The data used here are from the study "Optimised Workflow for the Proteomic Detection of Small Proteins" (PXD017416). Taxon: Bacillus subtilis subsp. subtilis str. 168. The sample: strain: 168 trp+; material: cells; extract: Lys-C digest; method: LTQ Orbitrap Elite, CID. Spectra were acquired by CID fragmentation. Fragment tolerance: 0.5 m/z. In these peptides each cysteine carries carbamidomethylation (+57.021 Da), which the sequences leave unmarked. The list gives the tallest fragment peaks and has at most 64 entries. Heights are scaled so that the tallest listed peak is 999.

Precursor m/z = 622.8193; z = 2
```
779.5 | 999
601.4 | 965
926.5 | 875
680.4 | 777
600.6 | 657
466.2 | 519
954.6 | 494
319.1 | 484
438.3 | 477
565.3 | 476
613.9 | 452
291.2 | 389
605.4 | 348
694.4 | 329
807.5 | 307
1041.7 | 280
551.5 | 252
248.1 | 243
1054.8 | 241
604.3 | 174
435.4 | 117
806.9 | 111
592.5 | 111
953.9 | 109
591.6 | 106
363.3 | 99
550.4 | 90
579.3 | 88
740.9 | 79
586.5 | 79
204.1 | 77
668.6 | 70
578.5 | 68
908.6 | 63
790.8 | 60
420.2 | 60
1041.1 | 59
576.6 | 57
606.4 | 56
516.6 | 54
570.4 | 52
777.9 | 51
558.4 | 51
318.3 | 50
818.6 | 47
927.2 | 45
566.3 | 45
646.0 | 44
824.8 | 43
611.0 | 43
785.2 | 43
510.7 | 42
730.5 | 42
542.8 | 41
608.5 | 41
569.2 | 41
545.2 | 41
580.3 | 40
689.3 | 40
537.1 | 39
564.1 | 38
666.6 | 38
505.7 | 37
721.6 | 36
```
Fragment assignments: 204.1 y2 | 438.3 y4 | 551.5 y5 | 680.4 y6 | 779.5 y7 | 926.5 y8 | 1054.8 y10 | 248.1 b2 | 319.1 b3 | 466.2 b4 | 565.3 b5 | 694.4 b6 | 807.5 b7 | 954.6 b8 | 1041.7 b9 | 420.2 y4-H2O | 908.6 y8-H2O | 291.2 y3 or a3 | 613.9 precursor-H2O^2 | 566.3 b5 13C
Peptide candidates:
#1 [+43.0058]-FGAFVEIFSGK: high
Mods: carbamylation on the N-terminus
Elemental formula: C60H85N13O16
Calculated mass: 1243.6237 Da
Matched intensity: 63%
Backbone bonds with an ion: 9 of 10
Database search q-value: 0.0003
Source protein: Polyribonucleotide nucleotidyltransferase (pnp, P50849)
Location: 636-646
Observed mass: 1243.624 Da